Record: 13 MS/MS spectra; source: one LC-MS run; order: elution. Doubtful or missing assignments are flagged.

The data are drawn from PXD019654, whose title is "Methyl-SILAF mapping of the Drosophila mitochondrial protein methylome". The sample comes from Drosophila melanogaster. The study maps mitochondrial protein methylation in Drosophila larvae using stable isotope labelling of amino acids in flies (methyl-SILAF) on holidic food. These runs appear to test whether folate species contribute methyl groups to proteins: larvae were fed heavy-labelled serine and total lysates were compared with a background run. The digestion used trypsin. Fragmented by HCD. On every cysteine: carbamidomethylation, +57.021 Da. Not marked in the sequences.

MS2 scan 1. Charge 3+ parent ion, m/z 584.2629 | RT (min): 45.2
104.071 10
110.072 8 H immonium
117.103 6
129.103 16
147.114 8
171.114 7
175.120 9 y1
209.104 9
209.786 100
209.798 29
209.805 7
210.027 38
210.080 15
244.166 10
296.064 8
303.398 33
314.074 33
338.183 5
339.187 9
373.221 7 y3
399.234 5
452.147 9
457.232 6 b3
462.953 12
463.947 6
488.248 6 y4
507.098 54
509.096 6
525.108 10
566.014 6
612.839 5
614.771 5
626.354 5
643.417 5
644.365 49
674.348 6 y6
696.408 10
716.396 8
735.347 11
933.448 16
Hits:
1. RYHECSDQSVDTPR isolated at M+1, probability 85%
2. anything else, probability 15%
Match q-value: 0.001 | Order not shown by the fragments: R1-H3, E4-Q8, S9-V10, T12-P13

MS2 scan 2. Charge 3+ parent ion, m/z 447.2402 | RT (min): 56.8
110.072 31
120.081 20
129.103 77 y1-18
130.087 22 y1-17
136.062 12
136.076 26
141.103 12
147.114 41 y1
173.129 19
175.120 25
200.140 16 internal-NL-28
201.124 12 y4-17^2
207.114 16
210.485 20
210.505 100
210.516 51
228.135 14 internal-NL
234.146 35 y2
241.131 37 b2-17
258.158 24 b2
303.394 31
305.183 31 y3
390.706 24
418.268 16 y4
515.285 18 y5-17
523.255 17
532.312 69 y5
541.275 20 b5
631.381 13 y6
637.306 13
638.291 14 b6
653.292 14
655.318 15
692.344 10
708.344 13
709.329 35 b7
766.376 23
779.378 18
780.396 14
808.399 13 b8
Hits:
1. TRPADN[Ammonia-loss]AVNLASK, probability 65%
2. anything else, probability 35%

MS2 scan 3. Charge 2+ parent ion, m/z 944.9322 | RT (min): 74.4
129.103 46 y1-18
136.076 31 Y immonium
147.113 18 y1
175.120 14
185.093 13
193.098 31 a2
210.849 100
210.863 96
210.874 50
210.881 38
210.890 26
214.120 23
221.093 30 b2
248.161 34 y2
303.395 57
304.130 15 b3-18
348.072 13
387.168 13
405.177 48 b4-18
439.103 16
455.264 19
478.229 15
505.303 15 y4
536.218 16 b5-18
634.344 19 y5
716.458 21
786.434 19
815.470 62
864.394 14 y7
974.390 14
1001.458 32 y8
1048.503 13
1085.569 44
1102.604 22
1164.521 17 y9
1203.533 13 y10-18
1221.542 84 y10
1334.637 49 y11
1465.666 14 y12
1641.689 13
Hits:
1. GYTTMLGYHDDEEKTK isolated at M+1, probability 99%
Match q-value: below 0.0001 | Protein: Medium-chain acyl-CoA ligase ACSF2, mitochondrial (Acsf2, Q9VMR6) | Species: Drosophila melanogaster | Order not shown by the fragments: G1-Y2, E13-K14

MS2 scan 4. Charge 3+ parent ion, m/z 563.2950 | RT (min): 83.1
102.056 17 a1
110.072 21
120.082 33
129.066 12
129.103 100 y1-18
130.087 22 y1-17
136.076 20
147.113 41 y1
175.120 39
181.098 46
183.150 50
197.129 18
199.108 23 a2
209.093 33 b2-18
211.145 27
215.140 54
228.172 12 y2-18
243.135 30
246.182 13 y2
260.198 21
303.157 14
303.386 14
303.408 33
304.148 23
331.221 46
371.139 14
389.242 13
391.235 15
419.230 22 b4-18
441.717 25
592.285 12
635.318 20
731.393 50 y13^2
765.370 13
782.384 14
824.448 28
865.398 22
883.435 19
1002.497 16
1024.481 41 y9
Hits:
1. EPPIVKPEEAVACVK plus a sodium ion in place of a proton (+21.982 Da), site not determined, probability 40%
2. anything else, probability 60%

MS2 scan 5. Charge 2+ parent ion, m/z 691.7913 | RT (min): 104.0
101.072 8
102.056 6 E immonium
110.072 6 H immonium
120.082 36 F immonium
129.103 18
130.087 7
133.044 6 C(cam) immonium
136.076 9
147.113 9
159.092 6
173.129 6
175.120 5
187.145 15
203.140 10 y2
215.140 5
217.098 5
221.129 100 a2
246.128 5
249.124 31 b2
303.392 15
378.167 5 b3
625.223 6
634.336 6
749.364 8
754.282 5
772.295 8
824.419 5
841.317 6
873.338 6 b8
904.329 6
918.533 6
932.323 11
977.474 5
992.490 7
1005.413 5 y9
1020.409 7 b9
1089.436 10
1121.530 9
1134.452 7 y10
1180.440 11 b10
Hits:
1. TFEADGHDFCLA, probability 80%
2. anything else, probability 20%

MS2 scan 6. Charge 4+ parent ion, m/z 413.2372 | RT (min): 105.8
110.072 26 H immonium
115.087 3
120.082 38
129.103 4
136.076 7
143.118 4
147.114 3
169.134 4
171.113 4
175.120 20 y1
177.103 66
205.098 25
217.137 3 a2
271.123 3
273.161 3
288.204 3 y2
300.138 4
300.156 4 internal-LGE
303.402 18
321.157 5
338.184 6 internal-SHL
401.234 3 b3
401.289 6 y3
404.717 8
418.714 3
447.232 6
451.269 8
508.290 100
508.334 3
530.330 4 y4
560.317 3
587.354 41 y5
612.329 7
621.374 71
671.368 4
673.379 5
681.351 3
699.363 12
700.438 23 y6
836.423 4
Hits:
1. IMRLPN[Deamidated]SHLGELLR, probability 85%
2. IMRLPNSHLGELLR isolated at M+1, probability 5%
Protein: OCIA domain-containing protein 1 (asrij, Q9W1X9) | Species: Drosophila melanogaster | Order not shown by the fragments: I1-R3, L4-H8

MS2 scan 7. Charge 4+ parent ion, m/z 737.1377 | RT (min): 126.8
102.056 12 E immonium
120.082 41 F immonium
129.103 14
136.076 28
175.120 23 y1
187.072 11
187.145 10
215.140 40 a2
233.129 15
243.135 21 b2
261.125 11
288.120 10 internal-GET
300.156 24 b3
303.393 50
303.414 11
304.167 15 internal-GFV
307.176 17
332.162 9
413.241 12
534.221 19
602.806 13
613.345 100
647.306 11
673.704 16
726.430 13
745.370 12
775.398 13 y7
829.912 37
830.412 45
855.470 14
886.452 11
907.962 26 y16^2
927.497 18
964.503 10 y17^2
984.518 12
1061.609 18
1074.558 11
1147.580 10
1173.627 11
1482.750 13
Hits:
1. IEGETLAGFVLPVEGRPQEFAVGCGRR isolated at M+1, probability 90%
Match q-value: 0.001 | Order not shown by the fragments: I1-E2, E4-V10, P12-F20, A21-R26

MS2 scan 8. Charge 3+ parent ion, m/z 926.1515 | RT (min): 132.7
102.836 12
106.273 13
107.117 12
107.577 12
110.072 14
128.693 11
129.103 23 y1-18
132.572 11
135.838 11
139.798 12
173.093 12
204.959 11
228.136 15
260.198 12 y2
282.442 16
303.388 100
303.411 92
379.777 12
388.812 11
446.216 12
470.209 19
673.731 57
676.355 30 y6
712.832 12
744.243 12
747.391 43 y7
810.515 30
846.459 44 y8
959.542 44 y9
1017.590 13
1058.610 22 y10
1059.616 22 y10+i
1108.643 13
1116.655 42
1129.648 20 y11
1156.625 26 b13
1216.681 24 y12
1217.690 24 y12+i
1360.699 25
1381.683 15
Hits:
1. KNGVVTAGTASGICDGASAVIVASEEALK isolated at M+1, probability 90%
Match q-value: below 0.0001 | Protein: HL08109p (Acaa, Q9VL70) | Species: Drosophila melanogaster | Order not shown by the fragments: K1-I13, C14-A17, S24-A27, L28-K29

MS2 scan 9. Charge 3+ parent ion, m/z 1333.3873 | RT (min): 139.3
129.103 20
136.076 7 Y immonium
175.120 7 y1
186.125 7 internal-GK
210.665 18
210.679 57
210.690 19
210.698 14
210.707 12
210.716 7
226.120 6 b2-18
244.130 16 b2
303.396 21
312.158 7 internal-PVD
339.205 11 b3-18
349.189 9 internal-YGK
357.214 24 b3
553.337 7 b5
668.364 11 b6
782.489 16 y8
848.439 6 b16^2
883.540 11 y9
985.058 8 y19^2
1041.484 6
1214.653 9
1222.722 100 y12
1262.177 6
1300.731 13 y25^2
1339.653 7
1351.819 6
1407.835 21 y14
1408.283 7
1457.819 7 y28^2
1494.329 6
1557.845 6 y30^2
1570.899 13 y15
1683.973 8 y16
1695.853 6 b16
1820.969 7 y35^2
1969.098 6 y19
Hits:
1. DKIPVDSQEATNVANIYAVGDIIYGKPELTPVAVLAGR isolated at M+1, probability 90%
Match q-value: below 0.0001 | Protein: Thioredoxin reductase 1, mitochondrial (Trxr1, P91938) | Species: Drosophila melanogaster | Order not shown by the fragments: D1-K2, P4-V5, S7-Q8, E9-A10, T11-V13, A14-I16, Y17-V19, G20-I22, G25-K26, P27-L29, P31-G37

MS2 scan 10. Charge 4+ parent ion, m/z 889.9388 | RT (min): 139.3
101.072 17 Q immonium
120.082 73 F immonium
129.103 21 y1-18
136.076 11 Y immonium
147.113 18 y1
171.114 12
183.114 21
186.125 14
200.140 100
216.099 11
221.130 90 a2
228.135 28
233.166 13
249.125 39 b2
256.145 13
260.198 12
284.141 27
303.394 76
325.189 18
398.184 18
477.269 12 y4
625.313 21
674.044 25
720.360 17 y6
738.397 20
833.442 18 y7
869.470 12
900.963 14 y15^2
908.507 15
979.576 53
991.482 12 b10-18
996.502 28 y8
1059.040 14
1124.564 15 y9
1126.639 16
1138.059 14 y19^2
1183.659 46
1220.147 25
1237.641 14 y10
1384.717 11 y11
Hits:
1. TFESTATGLTAAQCSQVLSSEFLQYLNEDSKK isolated at M+3, probability 90%
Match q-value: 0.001 | Protein: Mitochondrial nucleoid factor 1 (Dmel\CG46459, A0A6H2EGA2) | Species: Drosophila melanogaster | Order not shown by the fragments: T1-F2, E3-Q13, C14-V17, L18-E21, N27-E28, D29-K31

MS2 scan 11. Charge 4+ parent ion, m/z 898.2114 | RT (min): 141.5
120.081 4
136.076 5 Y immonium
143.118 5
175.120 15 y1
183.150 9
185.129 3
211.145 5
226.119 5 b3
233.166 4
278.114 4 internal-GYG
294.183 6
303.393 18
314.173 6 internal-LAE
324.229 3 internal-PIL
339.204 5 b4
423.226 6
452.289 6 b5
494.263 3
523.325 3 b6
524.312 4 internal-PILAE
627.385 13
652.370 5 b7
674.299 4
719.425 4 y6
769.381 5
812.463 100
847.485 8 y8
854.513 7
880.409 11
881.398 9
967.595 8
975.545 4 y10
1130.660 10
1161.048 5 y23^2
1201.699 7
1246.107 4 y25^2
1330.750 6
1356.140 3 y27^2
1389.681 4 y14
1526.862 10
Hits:
1. GAPILAEILGYGLSGDAYHITSPSDDGAGATLAMKR isolated at M+1, probability 90%
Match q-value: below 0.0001 | Order not shown by the fragments: G1-P3, G10-Y11, G12-L13, S14-S22, P23-D26, G27-A28, G29-A30, T31-K35

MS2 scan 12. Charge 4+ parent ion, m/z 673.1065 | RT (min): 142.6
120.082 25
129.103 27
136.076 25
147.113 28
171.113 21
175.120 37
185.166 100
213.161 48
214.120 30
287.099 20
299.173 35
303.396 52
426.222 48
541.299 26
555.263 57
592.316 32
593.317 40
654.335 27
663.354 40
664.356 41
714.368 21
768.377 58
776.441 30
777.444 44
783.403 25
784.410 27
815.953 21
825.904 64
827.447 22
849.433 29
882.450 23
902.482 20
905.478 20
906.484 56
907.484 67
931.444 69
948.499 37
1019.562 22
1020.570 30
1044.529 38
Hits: no confident match

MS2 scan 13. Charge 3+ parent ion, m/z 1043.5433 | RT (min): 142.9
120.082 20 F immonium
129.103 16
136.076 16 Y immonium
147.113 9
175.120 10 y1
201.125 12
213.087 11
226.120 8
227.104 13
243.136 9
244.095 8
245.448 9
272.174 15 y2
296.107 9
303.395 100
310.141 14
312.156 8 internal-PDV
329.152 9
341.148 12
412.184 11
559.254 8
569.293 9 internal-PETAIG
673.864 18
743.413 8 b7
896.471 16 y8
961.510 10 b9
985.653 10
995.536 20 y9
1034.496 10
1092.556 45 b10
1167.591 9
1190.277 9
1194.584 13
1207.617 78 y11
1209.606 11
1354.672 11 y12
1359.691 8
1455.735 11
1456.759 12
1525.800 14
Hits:
1. VASDRTLFAMPETAIGLFPDVGGSYFLPR isolated at M+1, probability 90%
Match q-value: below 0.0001 | Protein: 3-hydroxyisobutyryl-CoA hydrolase, mitochondrial (Hibch, Q86BP1) | Species: Drosophila melanogaster | Order not shown by the fragments: V1-L7, F8-A9, P11-L17, P19-D20, G22-L27